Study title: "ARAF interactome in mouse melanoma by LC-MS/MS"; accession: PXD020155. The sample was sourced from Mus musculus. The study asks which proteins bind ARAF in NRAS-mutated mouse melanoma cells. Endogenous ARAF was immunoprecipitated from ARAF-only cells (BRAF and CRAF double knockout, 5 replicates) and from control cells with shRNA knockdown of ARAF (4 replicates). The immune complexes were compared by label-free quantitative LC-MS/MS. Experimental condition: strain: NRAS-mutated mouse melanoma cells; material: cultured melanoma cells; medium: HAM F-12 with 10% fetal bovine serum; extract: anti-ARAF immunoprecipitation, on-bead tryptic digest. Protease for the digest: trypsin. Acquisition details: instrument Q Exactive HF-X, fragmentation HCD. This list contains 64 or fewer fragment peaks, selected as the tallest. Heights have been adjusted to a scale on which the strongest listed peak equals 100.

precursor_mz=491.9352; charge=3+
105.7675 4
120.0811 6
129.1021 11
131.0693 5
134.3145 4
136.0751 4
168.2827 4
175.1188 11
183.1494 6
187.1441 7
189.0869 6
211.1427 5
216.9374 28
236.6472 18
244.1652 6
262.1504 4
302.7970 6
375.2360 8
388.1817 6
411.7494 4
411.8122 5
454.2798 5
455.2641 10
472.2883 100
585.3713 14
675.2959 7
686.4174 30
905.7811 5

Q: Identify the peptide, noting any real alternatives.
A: TSQAADTLTIPLSR
Match confidence: 0.99

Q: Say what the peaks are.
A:
y4 472.2883
y6 686.4174
y4++ 236.6472
y5 585.3713
y1 175.1188
y4-NH3 455.2641
y3 375.2360
b7 675.2959
b2 189.0869
b4 388.1817
internal IP-CO 183.1494
y4-H2O 454.2798
internal IP 211.1427
y2 262.1504

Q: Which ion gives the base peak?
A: The peak at m/z 472.2883 is assigned to y4, which represents the last 4 residues (PLSR), charge 1+.

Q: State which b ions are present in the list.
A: b2, b4 and b7.

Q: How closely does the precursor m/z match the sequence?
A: Theoretical m/z 491.9351; mass error +0.2 ppm.

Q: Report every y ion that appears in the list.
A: y1, y2, y3, y4, y5 and y6.